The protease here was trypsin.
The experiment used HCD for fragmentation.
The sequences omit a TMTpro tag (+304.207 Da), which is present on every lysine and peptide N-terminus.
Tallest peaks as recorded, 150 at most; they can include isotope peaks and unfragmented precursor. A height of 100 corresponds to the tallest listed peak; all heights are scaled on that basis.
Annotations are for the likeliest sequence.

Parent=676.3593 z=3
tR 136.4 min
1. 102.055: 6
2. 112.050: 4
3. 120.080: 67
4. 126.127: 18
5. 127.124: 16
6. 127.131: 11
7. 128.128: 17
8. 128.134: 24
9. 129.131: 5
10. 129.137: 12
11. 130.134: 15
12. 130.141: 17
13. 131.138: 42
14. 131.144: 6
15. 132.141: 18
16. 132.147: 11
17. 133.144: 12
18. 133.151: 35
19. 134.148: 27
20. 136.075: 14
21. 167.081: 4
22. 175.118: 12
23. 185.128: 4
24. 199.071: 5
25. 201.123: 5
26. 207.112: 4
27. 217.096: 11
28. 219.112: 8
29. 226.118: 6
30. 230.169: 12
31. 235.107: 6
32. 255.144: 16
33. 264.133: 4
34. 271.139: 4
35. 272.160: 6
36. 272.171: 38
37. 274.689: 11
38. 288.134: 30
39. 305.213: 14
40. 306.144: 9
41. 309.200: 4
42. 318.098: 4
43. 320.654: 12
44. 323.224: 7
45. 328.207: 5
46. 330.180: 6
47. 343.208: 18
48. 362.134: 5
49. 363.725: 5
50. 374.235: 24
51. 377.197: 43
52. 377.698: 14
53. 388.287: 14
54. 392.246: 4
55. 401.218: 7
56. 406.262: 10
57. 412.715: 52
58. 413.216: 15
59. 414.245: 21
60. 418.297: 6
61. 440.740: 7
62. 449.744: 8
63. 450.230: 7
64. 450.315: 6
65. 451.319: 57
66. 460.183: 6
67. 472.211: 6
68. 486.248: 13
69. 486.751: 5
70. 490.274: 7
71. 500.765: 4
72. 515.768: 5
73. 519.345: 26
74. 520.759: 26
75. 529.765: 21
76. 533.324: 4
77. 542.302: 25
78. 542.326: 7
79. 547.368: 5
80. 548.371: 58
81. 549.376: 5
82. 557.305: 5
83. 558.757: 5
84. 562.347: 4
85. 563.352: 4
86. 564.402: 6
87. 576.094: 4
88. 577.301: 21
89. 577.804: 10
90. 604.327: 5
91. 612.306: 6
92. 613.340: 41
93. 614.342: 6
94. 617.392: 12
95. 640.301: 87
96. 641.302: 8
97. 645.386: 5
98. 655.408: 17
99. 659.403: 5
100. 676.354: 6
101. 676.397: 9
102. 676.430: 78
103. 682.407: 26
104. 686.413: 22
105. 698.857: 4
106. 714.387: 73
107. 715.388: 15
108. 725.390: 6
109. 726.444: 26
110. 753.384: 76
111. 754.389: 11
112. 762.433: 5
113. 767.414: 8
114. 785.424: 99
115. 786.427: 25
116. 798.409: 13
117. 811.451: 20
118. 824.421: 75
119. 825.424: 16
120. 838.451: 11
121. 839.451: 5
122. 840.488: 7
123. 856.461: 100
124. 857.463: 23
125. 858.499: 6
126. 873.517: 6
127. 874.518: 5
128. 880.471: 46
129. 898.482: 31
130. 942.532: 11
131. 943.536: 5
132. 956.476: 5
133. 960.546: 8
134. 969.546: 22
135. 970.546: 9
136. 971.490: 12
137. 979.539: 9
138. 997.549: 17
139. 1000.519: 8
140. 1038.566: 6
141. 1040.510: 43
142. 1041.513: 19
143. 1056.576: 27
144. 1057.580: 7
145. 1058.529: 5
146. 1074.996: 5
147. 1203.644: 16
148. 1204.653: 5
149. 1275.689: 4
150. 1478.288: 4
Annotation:
y1+ +R 175.12
y2+ +P 272.17
y3+ +A 343.21
y4+ +A 414.25
y5+ +Q 542.30
y6+ +A 613.34
y7+ +T 714.39
y8+ +A 785.42
y9+ +A 856.46
y10+ +L 969.55
y11+ +S 1056.58
y12+ +F 1203.64
b1+ +S[+79.9663] 472.21
b3+ +PA 640.30
b4+ +L 753.38
b5+ +A 824.42
b6+ +F 971.49
b7+ +S 1058.53
y2-NH3+ 255.14
y8-H2O+ 767.41
y9-H2O+ 838.45
y11-H2O+ 1038.57
b3-H3PO4+ 542.33
b4-H3PO4+ 655.41
b5-H3PO4+ 726.44
b6-H3PO4+ 873.52
b7-H3PO4+ 960.55
b7-H2O+ 1040.51
a3+ 612.31
a4+ 725.39
p+++ 676.35
int AL 185.13
int SL 201.12
int FS-CO 207.11
int FS-H2O 217.10
int AF 219.11
int FS 235.11
int AQA 271.14
int SLA 272.16
int AFS-H2O 288.13
int AFS 306.14
imm. F 120.08
intact tag 305.21
reporter ion 126.13
reporter ion 127.12
reporter ion 127.13
reporter ion 128.13
reporter ion 128.13
reporter ion 129.13
reporter ion 129.14
reporter ion 130.13
reporter ion 130.14
reporter ion 131.14
reporter ion 131.14
reporter ion 132.14
reporter ion 132.15
reporter ion 133.14
reporter ion 133.15
reporter ion 134.15
y6+ M+1 614.34
b3+ M+1 641.30
y7+ M+1 715.39
b4+ M+1 754.39
y8+ M+1 786.43
b5+ M+1 825.42
y9-H2O+ M+1 839.45
y9+ M+1 857.46
b6-H3PO4+ M+1 874.52
y10+ M+1 970.55
b7-H2O+ M+1 1041.51
y11+ M+1 1057.58
y12+ M+1 1204.65
Matches:
1. S[+79.9663]PALAFSLAATAQAAPR, high, 99%
Mods: phosphorylation on S1; Molecular formula: C81[13C]7H145N22[15N]2O28P; Theoretical neutral mass: 2026.0573 Da; Explained intensity: 60%; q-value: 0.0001; Measured neutral mass: 2026.056 Da; Residues whose order the peaks leave open: P2-A3